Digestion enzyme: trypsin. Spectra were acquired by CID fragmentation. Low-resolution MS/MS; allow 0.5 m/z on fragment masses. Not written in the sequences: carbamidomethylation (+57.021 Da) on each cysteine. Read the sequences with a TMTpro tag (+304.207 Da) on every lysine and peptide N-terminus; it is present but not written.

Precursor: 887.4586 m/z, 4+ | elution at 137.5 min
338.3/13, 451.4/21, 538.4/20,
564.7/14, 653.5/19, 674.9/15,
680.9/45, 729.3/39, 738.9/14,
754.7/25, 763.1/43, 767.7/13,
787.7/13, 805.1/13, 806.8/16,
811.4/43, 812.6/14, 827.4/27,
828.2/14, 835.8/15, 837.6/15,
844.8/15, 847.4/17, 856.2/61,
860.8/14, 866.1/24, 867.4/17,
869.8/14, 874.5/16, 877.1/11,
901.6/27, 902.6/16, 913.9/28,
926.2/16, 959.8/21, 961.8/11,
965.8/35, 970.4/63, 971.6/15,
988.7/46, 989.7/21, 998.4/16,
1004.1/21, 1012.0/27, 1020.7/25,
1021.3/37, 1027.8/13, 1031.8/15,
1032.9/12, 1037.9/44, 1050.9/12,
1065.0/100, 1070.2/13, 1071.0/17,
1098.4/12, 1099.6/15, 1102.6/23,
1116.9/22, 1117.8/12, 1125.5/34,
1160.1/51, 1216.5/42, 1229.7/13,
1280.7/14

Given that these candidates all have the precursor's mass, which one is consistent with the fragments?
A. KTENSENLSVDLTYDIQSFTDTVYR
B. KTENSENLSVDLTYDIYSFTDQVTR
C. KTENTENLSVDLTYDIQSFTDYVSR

A (KTENSENLSVDLTYDIQSFTDTVYR). Count the b and y ions that match: 21 for A, 16 for B and 3 for C.

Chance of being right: 99%
What each peak is:
338.3	y2
538.4	y4
653.5	y5
754.7	y6 or y12^2
763.1	b8^2
805.1	y13^2
806.8	b9^2
856.2	b10^2
901.6	y7
902.6	y7 M+1
913.9	b11^2
970.4	b12^2
988.7	y8
989.7	y8 M+1
1012.0	b13-18^2 or y17^2
1020.7	b13^2
1102.6	b14^2
1116.9	y9
1117.8	y9 M+1
1160.1	b15^2
1216.5	b16^2
1229.7	y10